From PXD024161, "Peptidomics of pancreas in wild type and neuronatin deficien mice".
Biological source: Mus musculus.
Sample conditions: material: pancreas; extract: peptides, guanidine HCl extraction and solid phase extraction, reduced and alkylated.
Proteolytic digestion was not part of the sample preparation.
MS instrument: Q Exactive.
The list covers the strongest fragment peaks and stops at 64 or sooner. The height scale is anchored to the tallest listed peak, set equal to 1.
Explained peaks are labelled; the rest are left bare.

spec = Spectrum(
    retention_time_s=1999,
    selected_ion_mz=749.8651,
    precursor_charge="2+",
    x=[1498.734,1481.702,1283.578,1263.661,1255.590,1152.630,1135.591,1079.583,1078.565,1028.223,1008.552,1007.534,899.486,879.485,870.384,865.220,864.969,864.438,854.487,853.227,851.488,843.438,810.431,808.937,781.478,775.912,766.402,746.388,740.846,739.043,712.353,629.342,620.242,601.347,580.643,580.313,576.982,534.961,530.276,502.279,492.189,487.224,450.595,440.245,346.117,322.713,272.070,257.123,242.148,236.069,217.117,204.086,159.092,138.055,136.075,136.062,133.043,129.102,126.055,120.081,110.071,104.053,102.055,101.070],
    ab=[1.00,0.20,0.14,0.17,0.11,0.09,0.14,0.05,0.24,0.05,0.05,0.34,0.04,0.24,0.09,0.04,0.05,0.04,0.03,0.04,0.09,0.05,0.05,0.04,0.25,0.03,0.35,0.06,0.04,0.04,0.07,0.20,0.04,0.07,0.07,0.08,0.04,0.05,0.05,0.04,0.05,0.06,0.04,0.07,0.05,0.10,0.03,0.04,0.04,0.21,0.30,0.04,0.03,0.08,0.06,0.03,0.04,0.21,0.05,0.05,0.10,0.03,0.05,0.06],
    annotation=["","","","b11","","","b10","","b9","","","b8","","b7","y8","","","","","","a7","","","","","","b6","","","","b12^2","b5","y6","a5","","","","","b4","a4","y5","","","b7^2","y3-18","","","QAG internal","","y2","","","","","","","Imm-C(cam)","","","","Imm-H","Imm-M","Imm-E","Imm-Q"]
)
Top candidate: MREIVHIQAGQC[+57.0215]G (confidence 50%); or MREIVHLQAGQC[+57.0215]G (confidence 50%)
The I/L forms fit the peaks equally well.
Observed mass: 1497.716 Da